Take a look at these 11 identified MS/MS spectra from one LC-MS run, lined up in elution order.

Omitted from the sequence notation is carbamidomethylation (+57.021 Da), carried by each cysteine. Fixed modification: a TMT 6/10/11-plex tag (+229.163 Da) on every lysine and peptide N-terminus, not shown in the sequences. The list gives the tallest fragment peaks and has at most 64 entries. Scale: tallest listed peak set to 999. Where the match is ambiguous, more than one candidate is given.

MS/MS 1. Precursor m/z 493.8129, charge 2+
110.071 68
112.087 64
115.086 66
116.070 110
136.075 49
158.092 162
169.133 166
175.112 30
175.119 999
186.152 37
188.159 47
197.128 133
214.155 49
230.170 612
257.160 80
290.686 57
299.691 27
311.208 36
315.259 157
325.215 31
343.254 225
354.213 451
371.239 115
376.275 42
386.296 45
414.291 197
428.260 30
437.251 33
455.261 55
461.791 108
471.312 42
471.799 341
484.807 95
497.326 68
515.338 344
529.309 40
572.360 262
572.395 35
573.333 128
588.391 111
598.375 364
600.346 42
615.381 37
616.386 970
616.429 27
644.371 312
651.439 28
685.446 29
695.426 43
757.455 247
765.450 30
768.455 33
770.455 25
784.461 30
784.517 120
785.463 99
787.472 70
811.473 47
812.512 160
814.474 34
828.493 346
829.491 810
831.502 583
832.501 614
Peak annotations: 175.119 is y1; 371.239 is y3; 573.333 is y5; 644.371 is y6; 343.254 is b1; 414.291 is b2; 515.338 is b3; 616.386 is b4; 812.512 is b6; 158.092 is y1-NH3; 257.160 is y2-NH3; 354.213 is y3-NH3; 455.261 is y4-NH3; 497.326 is b3-H2O; 598.375 is b4-H2O; 695.426 is b5-H2O; 315.259 is a1; 386.296 is a2; 588.391 is a4; 784.517 is a6; 484.807 is prec-H2O^2; 169.133 is internal PV-CO; 197.128 is internal PV; 112.087 is immonium R-NH3; 230.170 is whole tag
Candidate peptides:
1. LATTPVR	probable

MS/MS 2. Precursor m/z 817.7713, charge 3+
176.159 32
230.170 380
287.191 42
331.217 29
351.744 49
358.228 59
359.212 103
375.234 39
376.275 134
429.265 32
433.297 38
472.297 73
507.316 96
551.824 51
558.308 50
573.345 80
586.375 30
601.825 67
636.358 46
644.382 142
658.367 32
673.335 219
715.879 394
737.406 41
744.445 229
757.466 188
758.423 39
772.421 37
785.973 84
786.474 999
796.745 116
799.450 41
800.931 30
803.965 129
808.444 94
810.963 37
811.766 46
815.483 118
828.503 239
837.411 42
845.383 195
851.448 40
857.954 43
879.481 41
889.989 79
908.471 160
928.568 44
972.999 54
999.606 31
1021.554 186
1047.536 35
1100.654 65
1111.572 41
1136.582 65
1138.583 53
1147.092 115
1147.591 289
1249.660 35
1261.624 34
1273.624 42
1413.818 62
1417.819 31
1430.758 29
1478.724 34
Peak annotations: 376.275 is y1; 507.316 is y2; 636.358 is y3; 737.406 is y4; 851.448 is y5; 908.471 is y6; 1021.554 is y7; 1136.582 is y8; 1249.660 is y9; 803.965 is y10^2; 889.989 is y12^2; 1047.536 is y15^2; 287.191 is b1; 358.228 is b2; 429.265 is b3; 558.308 is b4; 673.335 is b5; 845.383 is b7; 601.825 is b8^2; 658.367 is b9^2; 1430.758 is b10; 715.879 is b10^2; 772.421 is b11^2; 800.931 is b12^2; 857.954 is b13^2; 972.999 is b15^2; 811.766 is prec-H2O^3; 586.375 is internal DKL; 230.170 is whole tag
Candidate peptides:
1. GAAEDGDKLDIGNTEMK	secure
Probably co-isolated: EITALAPSTM(ox)K [z=2] - 472.297 is b2; 573.345 is b3; 644.382 is b4; 757.466 is b5; 808.444 is y5; 828.503 is b6; 879.481 is y6

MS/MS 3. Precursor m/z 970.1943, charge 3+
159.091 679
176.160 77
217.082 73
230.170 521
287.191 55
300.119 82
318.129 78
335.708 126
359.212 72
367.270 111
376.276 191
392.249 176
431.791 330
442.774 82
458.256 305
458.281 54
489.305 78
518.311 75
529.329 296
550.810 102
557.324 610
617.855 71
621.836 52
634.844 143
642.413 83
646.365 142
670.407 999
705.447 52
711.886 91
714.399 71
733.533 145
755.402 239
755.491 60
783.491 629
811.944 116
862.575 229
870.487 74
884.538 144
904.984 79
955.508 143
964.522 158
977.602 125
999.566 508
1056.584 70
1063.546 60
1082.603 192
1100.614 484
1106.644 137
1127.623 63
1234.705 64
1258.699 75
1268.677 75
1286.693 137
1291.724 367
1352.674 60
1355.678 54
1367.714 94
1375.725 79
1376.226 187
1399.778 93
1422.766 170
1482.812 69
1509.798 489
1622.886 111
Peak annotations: 376.276 is y1; 733.533 is y2; 367.270 is y2^2; 862.575 is y3; 431.791 is y3^2; 977.602 is y4; 489.305 is y4^2; 1106.644 is y5; 1234.705 is y6; 617.855 is y6^2; 1291.724 is y7; 646.365 is y7^2; 1422.766 is y8; 711.886 is y8^2; 1509.798 is y9; 755.402 is y9^2; 1622.886 is y10; 811.944 is y10^2; 904.984 is y11^2; 955.508 is y12^2; 1063.546 is y14^2; 287.191 is b1; 458.256 is b3; 557.324 is b4; 670.407 is b5; 783.491 is b6; 884.538 is b7; 999.566 is b8; 1100.614 is b9; 1286.693 is b10; 1399.778 is b11; 1082.603 is b9-H2O; 1268.677 is b10-H2O; 529.329 is a4; 642.413 is a5; 1258.699 is a10; 964.522 is prec-NH3^3; 217.082 is internal TD; 300.119 is internal TDT-H2O; 318.129 is internal TDT; 159.091 is immonium W; 230.170 is whole tag
Candidate peptides:
1. GGNVLITDTWISMGQEDEKK	secure

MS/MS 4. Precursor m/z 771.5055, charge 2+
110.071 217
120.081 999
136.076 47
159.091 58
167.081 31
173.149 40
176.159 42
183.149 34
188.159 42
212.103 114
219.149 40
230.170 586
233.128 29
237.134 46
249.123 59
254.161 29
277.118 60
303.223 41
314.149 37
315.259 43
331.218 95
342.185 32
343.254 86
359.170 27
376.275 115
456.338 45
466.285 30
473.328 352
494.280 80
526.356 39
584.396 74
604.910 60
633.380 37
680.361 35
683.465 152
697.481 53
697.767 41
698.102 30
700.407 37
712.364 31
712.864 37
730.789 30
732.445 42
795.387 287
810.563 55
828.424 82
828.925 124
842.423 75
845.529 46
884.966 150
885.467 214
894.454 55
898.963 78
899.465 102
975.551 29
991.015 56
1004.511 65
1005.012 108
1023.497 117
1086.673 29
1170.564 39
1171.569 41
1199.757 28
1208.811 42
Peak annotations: 376.275 is y1; 633.380 is y3; 732.445 is y4; 845.529 is y5; 1086.673 is y7; 1199.757 is y8; 343.254 is b1; 456.338 is b2; 584.396 is b3; 697.481 is b4; 810.563 is b5; 315.259 is a1; 230.170 is whole tag
Candidate peptides:
1. IIQLLVQEK	probable
Probably co-isolated: TYWDVEFPRPYLPNFEFVGGLHCKPAKPLPK [z=6] - 473.328 is y2; 494.280 is b2; 680.361 is b3; 683.465 is y4; 795.387 is b4; 894.454 is b5; 1023.497 is b6; 1170.564 is b7; 1208.811 is y7

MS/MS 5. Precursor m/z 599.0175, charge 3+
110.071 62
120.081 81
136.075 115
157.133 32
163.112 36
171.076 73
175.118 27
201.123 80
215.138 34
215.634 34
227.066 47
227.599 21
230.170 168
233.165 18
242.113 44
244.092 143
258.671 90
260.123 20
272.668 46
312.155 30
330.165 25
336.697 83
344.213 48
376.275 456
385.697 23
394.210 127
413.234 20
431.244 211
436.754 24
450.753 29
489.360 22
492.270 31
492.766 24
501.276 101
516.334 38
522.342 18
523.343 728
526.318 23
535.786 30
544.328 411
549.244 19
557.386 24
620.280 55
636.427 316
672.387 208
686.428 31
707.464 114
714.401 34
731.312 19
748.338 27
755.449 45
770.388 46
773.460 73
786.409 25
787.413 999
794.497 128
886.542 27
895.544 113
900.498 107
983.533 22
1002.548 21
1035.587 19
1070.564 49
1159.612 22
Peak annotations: 376.275 is y1; 523.343 is y2; 636.427 is y3; 707.464 is y4; 794.497 is y5; 895.544 is y6; 344.213 is b1; 431.244 is b2; 544.328 is b3; 672.387 is b4; 787.413 is b5; 900.498 is b6; 1159.612 is b9; 413.234 is b2-H2O; 526.318 is b3-H2O; 770.388 is b5-NH3; 983.533 is b7-H2O; 1070.564 is b8-H2O; 516.334 is a3; 201.123 is internal SI; 215.138 is internal IT; 242.113 is internal TSA-H2O; 244.092 is internal QD; 260.123 is internal TSA; 312.155 is internal DIT-H2O; 330.165 is internal DIT; 120.081 is immonium F; 230.170 is whole tag
Candidate peptides:
1. NSIQDITSALFK	secure

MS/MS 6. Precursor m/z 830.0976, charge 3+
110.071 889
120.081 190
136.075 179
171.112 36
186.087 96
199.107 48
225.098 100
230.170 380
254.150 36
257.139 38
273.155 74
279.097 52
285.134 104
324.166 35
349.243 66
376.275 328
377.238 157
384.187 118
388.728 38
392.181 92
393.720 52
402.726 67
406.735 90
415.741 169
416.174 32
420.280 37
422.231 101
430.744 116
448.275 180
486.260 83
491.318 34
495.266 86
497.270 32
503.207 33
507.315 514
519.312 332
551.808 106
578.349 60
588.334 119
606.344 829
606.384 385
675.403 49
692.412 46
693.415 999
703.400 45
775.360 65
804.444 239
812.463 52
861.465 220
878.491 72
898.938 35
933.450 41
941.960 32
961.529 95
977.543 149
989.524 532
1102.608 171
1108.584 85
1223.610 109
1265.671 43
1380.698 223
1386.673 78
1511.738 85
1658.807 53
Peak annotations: 376.275 is y1; 507.315 is y2; 606.384 is y3; 693.415 is y4; 415.741 is y5^2; 977.543 is y6; 1108.584 is y7; 1223.610 is y8; 1386.673 is y9; 377.238 is b1; 448.275 is b2; 519.312 is b3; 606.344 is b4; 703.400 is b5; 804.444 is b6; 861.465 is b7; 989.524 is b8; 1102.608 is b9; 1265.671 is b10; 1380.698 is b11; 1511.738 is b12; 1658.807 is b13; 941.960 is b15^2; 675.403 is y4-H2O; 812.463 is y5-H2O; 406.735 is y5-H2O^2; 588.334 is b4-H2O; 349.243 is a1; 420.280 is a2; 491.318 is a3; 578.349 is a4; 961.529 is a8; 171.112 is internal PT-CO; 186.087 is internal GQ; 199.107 is internal PT; 225.098 is internal HS; 257.139 is internal FH-CO; 279.097 is internal YD; 285.134 is internal FH; 324.166 is internal HSV; 384.187 is internal PTGQ; 392.181 is internal LYD; 416.174 is internal MFH; 497.270 is internal PTGQL; 503.207 is internal MFHS; 110.071 is immonium H; 120.081 is immonium F; 136.075 is immonium Y; 230.170 is whole tag
Candidate peptides:
1. FAASPTGQLYDMFHSVMK	secure

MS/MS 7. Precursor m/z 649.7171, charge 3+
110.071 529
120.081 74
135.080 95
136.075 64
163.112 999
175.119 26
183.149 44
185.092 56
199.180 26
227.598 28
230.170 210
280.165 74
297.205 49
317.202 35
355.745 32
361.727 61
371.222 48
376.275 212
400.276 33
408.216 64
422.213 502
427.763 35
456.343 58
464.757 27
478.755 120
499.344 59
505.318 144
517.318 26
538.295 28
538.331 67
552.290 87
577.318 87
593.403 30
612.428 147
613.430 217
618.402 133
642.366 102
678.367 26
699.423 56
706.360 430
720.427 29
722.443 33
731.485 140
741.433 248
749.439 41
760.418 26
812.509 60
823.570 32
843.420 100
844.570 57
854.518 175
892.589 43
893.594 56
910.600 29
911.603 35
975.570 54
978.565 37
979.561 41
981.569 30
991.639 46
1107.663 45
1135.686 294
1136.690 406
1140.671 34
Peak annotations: 376.275 is y1; 505.318 is y2; 618.402 is y3; 731.485 is y4; 844.570 is y5; 991.639 is y6; 577.318 is b3; 706.360 is b4; 843.420 is b5; 422.213 is b5^2; 478.755 is b6^2; 552.290 is b7^2; 678.367 is a4; 110.071 is immonium H; 120.081 is immonium F; 230.170 is whole tag
Candidate peptides:
1. EFAEHIFLLIEK	secure

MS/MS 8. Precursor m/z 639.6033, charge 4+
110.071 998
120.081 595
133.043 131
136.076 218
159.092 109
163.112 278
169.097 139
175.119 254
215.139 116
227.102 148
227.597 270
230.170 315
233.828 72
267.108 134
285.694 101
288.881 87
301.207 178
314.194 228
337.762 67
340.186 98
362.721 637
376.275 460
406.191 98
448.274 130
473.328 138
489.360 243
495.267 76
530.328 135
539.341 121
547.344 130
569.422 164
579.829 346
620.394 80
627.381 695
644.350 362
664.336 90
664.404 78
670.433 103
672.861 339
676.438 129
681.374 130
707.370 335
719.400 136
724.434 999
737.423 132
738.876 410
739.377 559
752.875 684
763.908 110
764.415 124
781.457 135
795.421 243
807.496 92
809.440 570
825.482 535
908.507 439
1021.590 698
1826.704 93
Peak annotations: 175.119 is y1; 530.328 is y4; 627.381 is y5; 314.194 is y5^2; 724.434 is y6; 362.721 is y6^2; 825.482 is y7; 301.207 is b1; 448.274 is b2; 547.344 is b3; 809.440 is b5; 908.507 is b6; 1021.590 is b7; 579.829 is b8^2; 644.350 is b9^2; 672.861 is b10^2; 752.875 is b11^2; 215.139 is internal IT; 227.102 is internal PE; 267.108 is internal HE; 340.186 is internal PEL; 110.071 is immonium H; 120.081 is immonium F; 133.043 is immonium C(cam); 230.170 is whole tag
Candidate peptides:
1. AFVFDVLHEGCLITPPELLR	secure

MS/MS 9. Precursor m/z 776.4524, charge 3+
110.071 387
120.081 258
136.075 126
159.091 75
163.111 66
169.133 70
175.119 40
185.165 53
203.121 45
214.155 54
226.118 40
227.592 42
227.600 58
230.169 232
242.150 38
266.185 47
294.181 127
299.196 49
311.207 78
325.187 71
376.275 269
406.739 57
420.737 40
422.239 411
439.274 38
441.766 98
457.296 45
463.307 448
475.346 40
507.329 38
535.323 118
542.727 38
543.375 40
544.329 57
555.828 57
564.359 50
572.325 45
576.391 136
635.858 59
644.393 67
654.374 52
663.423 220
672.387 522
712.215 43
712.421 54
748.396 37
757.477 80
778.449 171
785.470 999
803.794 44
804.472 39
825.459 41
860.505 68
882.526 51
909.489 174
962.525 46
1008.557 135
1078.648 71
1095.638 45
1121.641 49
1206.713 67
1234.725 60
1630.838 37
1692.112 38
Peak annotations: 376.275 is y1; 463.307 is y2; 576.391 is y3; 663.423 is y4; 778.449 is y5; 909.489 is y6; 1008.557 is y7; 1121.641 is y8; 457.296 is b2; 544.329 is b3; 672.387 is b4; 785.470 is b5; 882.526 is b6; 1078.648 is b8; 1206.713 is b9; 654.374 is b4-H2O; 644.393 is a4; 757.477 is a5; 214.155 is internal QL-CO; 242.150 is internal QL; 294.181 is internal PPV; 325.187 is internal PVQ; 422.239 is internal PPVQ; 535.323 is internal PPVQI; 230.169 is whole tag
Candidate peptides:
1. NLSQLPPVQIVMDSLSK	secure

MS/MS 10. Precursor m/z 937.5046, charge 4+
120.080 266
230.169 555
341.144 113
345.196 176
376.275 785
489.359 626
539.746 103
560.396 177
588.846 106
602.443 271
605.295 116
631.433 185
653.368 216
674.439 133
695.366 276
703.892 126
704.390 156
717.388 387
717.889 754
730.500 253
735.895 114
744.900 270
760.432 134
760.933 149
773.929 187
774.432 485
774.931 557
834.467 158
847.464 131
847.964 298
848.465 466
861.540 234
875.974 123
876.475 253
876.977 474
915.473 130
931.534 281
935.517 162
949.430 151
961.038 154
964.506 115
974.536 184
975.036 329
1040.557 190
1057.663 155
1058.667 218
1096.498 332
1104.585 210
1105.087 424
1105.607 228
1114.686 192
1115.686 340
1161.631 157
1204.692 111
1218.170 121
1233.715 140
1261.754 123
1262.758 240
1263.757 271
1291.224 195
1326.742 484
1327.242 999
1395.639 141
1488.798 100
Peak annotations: 376.275 is y1; 489.359 is y2; 560.396 is y3; 631.433 is y4; 695.366 is b9^2; 1488.798 is b10; 744.900 is b10^2; 964.506 is b14^2; 735.895 is b10-H2O^2; 120.080 is immonium F; 230.169 is whole tag
Candidate peptides:
1. KEAVGDDESVPENVLNFDDLTADALAALK	probable

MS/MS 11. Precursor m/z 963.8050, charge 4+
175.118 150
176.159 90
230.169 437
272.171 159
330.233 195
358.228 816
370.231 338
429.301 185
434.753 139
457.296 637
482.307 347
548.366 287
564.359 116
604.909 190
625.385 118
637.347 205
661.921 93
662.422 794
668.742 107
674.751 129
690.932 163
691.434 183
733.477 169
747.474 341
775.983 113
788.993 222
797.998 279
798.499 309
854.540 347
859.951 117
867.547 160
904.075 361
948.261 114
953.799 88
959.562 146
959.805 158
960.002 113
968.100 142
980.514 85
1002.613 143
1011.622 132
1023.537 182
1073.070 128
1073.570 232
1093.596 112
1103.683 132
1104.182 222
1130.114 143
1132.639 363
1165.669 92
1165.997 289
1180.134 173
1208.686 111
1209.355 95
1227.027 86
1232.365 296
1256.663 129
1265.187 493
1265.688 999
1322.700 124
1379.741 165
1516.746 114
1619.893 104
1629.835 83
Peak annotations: 175.118 is y1; 272.171 is y2; 482.307 is y4; 370.231 is y6^2; 434.753 is y7^2; 637.347 is y10^2; 1023.537 is y17^2; 1073.070 is y18^2; 1180.134 is y20^2; 1265.187 is y22^2; 1322.700 is y23^2; 1132.639 is y28^3; 1165.669 is y29^3; 358.228 is b1; 457.296 is b2; 625.385 is b4; 548.366 is b6^2; 604.909 is b7^2; 662.422 is b8^2; 690.932 is b9^2; 747.474 is b10^2; 797.998 is b11^2; 854.540 is b12^2; 904.075 is b13^2; 968.100 is b14^2; 1011.622 is b15^2; 1103.683 is b17^2; 980.514 is y8-NH3; 1093.596 is y9-NH3; 1256.663 is y10-NH3; 1516.746 is y12-NH3; 1629.835 is y13-NH3; 788.993 is b11-H2O^2; 1002.613 is b15-H2O^2; 330.233 is a1; 429.301 is a2; 867.547 is internal PALKID; 230.169 is whole tag; 691.434 is b9^2+i; 798.499 is b11^2+i; 1073.570 is y18^2+i; 1104.182 is b17^2+i; 1165.997 is y29^3+i; 1265.688 is y22^2+i
Candidate peptides:
1. QVPALKIDGITIVQSLAIMEYLEETRPIPR	secure

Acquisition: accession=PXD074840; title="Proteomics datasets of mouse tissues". Sample species: Mus musculus. Recorded for this sample: strain: C57BL/6N; sex: male and female mixed in TMT set. The proteins had been digested by trypsin. Peptides were fragmented with HCD and the spectra were recorded on Orbitrap Exploris 240.